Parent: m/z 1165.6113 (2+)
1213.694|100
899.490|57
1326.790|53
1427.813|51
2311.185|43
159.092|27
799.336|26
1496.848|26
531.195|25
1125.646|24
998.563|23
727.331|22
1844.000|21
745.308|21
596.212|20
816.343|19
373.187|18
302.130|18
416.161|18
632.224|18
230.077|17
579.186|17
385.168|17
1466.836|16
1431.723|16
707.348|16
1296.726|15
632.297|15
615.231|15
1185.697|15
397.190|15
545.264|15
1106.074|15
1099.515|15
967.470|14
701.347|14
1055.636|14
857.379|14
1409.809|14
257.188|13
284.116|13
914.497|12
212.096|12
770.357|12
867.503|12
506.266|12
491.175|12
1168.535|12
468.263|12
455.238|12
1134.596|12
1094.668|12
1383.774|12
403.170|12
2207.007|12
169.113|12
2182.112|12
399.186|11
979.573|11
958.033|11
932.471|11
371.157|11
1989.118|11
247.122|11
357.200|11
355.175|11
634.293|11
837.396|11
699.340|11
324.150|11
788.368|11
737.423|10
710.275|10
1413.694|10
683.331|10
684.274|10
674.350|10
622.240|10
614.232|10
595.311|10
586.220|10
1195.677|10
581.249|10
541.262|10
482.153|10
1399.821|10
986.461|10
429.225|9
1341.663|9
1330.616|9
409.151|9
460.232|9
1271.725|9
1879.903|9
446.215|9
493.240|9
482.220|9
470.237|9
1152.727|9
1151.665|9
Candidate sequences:
  DNWDTLASTLSKVREQLGPVT, 0.99
Theoretical neutral mass: 2329.1914 Da | Precursor mass error: +7.1 ppm | Explained intensity: 41% | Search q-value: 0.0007 | Species: Bos taurus | Residues the ladder does not order: D1-N2, S11-K12, R14-V20
Fragment matches: 159.09 is immonium W, 230.08 is b2, 416.16 is b3, 468.26 is y5-H2O, 531.20 is b4, 614.23 is b5-H2O, 632.22 is b5, 707.35 is b13-H2O^2, 727.33 is b6-H2O, 745.31 is b6, 788.37 is a7, 799.34 is b7-NH3, 816.34 is b7, 899.49 is y8, 958.03 is y18^2, 998.56 is y9, 1099.52 is b10-H2O, 1106.07 is b20^2, 1195.68 is y11-H2O, 1213.69 is y11, 1326.79 is y12, 1409.81 is y13-H2O, 1413.69 is b13-H2O, 1427.81 is y13, 1431.72 is b13, 1496.85 is y14-H2O

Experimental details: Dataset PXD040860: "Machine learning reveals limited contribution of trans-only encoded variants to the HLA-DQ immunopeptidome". Source species: Homo sapiens. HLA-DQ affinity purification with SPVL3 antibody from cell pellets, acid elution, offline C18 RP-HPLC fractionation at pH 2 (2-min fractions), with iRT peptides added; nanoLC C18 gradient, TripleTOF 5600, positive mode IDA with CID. Conditions of this sample: run type: fraction series; strain: IHW09013; material: HLA-homozygous B lymphoblastoid cells; medium: RPMI with 15% fetal bovine serum and sodium pyruvate; extract: HLA-DQ-bound peptides (SPVL3 antibody affinity eluate); fraction: RP-HPLC fraction 27. The experiment did not involve protease digestion of the sample. Instrument = TripleTOF 5600.